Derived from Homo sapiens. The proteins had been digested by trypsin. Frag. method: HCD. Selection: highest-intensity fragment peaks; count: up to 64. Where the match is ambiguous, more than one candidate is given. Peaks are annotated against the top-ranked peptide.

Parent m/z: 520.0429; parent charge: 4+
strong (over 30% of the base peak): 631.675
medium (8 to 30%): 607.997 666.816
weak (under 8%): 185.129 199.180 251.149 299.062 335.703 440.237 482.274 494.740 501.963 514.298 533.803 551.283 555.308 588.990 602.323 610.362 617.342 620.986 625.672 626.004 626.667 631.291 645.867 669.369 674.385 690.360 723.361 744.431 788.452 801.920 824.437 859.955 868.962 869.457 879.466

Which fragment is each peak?
514.298 y4
335.703 y5²⁺ +R
610.362 y10²⁺
501.963 y12³⁺ +QR
555.308 y13³⁺ +C[Carbamidomethyl]
588.990 y14³⁺ +T
607.997 y15³⁺ +G
631.675 y16³⁺ +A
669.369 y17³⁺ +L
185.129 b2 +AL
879.466 y7-NH3
440.237 y7-NH3²⁺

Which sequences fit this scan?
ALAGTC[Carbamidomethyl]QRPLLPERPLER
Probability correct: 99%
Lower-ranked matches: none found

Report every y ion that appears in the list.
y4, y5, y10, y12, y13, y14, y15, y16 and y17.

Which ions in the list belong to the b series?
b2.

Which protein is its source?
Histone-lysine N-methyltransferase, H3 lysine-36 specific (NSD1, Q96L73), residues 2268 to 2285.

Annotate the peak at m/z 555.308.
The peak at m/z 555.308 is y13³⁺: the last 13 residues (CQRPLLPERPLER), charge 3+.